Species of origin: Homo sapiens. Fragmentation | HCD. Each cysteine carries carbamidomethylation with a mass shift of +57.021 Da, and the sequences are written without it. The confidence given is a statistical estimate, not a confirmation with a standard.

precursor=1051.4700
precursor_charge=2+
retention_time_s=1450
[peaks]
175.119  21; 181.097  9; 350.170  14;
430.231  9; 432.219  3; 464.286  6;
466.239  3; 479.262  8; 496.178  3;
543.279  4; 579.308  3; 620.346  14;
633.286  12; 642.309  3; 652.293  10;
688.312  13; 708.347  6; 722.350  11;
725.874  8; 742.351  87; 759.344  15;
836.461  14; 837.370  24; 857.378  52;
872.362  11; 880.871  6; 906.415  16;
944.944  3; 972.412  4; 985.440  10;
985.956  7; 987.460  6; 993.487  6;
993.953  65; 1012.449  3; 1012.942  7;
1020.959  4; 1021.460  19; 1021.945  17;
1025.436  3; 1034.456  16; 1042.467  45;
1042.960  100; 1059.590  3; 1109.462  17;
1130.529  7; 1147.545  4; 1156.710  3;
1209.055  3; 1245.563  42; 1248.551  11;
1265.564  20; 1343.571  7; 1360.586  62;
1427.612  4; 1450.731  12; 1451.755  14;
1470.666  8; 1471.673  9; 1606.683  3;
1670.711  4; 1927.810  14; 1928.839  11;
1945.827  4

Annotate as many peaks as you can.
y1+ at 175.119 | y3+ at 432.219 | b4+ at 479.262 | internal HNED at 496.178 | y9++ at 633.286 | b6+ at 722.350 | y5+ at 742.351 | b7+ at 837.370 | y6+ at 857.378 | y13-NH3++ at 872.362 | y13++ at 880.871 | y7+ at 972.412 | y15-NH3++ at 985.440 | y15++ at 993.953 | precursor-H2O++ at 1042.467 | precursor-NH3++ at 1042.960 | y8+ at 1109.462 | b9+ at 1130.529 | b10+ at 1245.563 | y9+ at 1265.564 | b11-NH3+ at 1343.571 | b11+ at 1360.586 | b13+ at 1670.711 | b15+ at 1927.810

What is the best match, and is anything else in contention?
* DLLHNEDRHDDYFQER	99%